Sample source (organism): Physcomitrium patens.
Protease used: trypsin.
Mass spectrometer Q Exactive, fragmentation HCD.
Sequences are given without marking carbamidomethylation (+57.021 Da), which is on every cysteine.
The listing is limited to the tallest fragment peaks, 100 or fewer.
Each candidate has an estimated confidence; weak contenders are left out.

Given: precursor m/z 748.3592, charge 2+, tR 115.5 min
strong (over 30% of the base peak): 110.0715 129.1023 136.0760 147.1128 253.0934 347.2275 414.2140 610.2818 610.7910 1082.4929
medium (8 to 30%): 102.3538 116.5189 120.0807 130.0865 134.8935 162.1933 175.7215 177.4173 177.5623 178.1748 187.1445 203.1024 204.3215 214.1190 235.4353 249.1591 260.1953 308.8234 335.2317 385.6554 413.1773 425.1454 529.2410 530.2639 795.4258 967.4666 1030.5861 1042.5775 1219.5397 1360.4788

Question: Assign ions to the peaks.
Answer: 147.1128 y1, 260.1953 y2, 347.2275 y3, 795.4258 y7, 967.4666 y9, 1082.4929 y10, 1219.5397 y11, 610.2818 y11²⁺, 414.2140 b3, 529.2410 b4, 129.1023 y1-H2O, 130.0865 y1-NH3, 249.1591 a2, 253.0934 int. HD, 110.0715 H immonium, 120.0807 F immonium, 136.0760 Y immonium

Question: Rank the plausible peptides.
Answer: YLHDGDFSVDSLK
ID confidence: confident, 99%
Runners-up: none

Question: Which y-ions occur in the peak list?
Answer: y1, y2, y3, y7, y9, y10 and y11.

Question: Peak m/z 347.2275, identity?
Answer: m/z: 347.2275 | Ion: y3 | Description: the last 3 residues (SLK), charge 1+

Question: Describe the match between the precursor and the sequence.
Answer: Theory gives m/z 748.3568; the error is then +3.2 ppm.

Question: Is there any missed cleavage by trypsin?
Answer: No missed sites.